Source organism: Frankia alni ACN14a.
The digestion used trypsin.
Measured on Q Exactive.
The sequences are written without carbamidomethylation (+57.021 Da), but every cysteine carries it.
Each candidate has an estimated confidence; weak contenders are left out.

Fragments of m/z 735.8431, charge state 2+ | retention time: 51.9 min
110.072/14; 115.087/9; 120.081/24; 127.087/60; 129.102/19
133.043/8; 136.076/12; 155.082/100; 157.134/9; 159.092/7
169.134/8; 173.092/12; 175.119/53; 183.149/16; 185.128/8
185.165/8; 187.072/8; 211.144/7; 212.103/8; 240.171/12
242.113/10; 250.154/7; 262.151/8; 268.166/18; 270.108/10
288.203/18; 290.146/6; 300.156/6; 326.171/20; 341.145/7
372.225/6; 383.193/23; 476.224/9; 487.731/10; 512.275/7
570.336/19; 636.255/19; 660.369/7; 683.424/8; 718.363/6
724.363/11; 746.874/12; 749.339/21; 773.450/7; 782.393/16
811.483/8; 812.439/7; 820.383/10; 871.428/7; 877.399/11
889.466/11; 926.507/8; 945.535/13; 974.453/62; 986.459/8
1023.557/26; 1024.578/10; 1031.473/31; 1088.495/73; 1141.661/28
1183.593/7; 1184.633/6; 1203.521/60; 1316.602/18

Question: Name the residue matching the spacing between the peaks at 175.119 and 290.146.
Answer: Gap 115.027: aspartate (D), residue mass 115.027.

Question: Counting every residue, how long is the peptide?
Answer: It contains 14 residues.

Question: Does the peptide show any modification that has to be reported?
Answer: No.

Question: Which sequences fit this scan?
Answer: GPLDGGPGALCWDR
Certainty: confident

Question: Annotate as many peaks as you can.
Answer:
a2: 127.087
imm. C(cam): 133.043
b2: 155.082
internal AL-CO: 157.134
imm. W: 159.092
y1: 175.119
internal PL-CO: 183.149
internal AL: 185.128
internal PL: 211.144
internal GGP: 212.103
a3: 240.171
b3-H2O: 250.154
b3: 268.166
y2: 290.146
internal PLD: 326.171
b4: 383.193
y3: 476.224
y8++: 487.731
y4: 636.255
y5: 749.339
y6: 820.383
y7: 877.399
y8: 974.453
y9: 1031.473
y10: 1088.495
y11: 1203.521
y12: 1316.602
Another precursor seems to contribute: TASAPVTAILAVDSR, charge 2, m/z 736.41; its peaks: b2 173.092, y2 262.151, y6 660.369, y7 773.450, y9 945.535, y11 1141.661